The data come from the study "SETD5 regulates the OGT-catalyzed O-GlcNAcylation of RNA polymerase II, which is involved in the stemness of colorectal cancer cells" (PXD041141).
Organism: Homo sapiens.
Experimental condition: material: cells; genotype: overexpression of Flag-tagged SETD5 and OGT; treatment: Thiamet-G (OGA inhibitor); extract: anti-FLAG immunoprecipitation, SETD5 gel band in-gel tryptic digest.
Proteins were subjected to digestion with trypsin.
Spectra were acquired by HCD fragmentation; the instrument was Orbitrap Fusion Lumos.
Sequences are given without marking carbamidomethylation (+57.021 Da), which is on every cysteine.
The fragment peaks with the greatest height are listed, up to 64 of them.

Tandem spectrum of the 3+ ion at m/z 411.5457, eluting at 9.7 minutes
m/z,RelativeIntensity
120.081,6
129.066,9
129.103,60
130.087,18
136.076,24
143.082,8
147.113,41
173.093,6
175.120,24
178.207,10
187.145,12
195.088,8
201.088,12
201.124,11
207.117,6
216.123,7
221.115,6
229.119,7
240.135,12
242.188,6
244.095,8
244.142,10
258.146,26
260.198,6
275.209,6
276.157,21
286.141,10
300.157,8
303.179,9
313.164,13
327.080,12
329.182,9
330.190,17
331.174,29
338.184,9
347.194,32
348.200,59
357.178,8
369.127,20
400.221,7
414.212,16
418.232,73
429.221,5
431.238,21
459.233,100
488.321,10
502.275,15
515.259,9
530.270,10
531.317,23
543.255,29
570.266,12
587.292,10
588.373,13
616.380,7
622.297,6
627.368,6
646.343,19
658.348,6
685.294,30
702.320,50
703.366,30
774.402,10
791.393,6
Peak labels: y(1) 147.113, y(2) 276.157, y(3) 347.194, y(4) 418.232, y(5) 531.317, y(6) 646.343, y(7) 703.366, y(8) 774.402, b(2) 244.142, b(3) 331.174, b(4) 459.233, b(5) 530.270, b(6) 587.292, b(7) 702.320, y(1)-H2O 129.103, y(1)-NH3 130.087, y(2)-H2O 258.146, y(3)-H2O 329.182, y(4)-H2O 400.221, b(3)-H2O 313.164, b(4)-H2O^2 221.115, b(6)-NH3 570.266, b(7)-NH3 685.294, a(3) 303.179, a(4) 431.238, a(5) 502.275, internal AG 129.066, internal AA 143.082, internal AE-CO 173.093, internal AE 201.088, internal DI-CO 201.124, internal DI 229.119, internal AGD 244.095, internal GDI 286.141, internal DIA 300.157, internal AGDI 357.178
Match: RSSQAGDIAAEK (very high)
Calculated mass: 1231.6157 Da; Intensity explained: 68%; Cleavages seen: 10 of 11; Source protein: Histone-lysine N-methyltransferase SETD5 (SETD5, Q9C0A6); Position in protein: 589-600; Stretches of unproven order: R1-S2